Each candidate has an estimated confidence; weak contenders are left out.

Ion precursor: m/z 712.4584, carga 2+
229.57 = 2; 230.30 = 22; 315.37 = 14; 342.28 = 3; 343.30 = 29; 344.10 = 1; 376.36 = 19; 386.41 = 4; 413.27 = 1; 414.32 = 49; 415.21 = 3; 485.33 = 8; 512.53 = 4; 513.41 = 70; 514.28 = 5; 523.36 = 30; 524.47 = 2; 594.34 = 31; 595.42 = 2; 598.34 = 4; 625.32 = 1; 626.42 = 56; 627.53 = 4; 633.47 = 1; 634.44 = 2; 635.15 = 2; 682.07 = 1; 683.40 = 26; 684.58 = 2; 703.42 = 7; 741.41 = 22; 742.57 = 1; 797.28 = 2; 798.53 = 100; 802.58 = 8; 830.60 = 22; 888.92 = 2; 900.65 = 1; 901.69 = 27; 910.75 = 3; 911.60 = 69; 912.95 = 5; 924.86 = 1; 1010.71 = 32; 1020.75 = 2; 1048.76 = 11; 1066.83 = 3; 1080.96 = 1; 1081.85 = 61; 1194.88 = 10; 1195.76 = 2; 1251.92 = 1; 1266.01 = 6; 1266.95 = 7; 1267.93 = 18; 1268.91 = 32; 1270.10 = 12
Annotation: y1 +K[TMT6plex] (376.36), y2 +F (523.36), y3 +A (594.34), y4 +F (741.41), y5 +G (798.53), y6 +L (911.60), y7 +V (1010.71), y8 +A (1081.85), b1 +[TMT6plex]-I (343.30), b2 +A (414.32), b3 +V (513.41), b4 +L (626.42), b5 +G (683.40), b6 +F (830.60), b7 +A (901.69), b8 +F (1048.76), a1 (315.37), a2 (386.41), a3 (485.33), a6 (802.58), parent-H2O(2+) (703.42), b2 13C (415.21), b3 13C (514.28), y2 13C (524.47), y3 13C (595.42), b4 13C (627.53), b5 13C (684.58), y4 13C (742.57)
Top hit: [TMT6plex]-IAVLGFAFK[TMT6plex]
Probability correct: 99%
Molecular formula: C65[13C]8H116N12[15N]2O14; Error: +1.3 ppm; Protein match: UDP-glucose 6-dehydrogenase (PAPYR_8989, A0ABQ8U9G9); Taxon: Paratrimastix pyriformis; Precursor neutral mass: 1422.902 Da

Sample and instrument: The sample was taken from Paratrimastix pyriformis. Recorded for this sample: material: cells; tmt channels: differential centrifugation subcellular fractions (LOPIT). The peptides come from proteins digested with trypsin. The instrument was Orbitrap Fusion, and the fragmentation method was CID. MS2 resolution: low (0.5 m/z tolerance).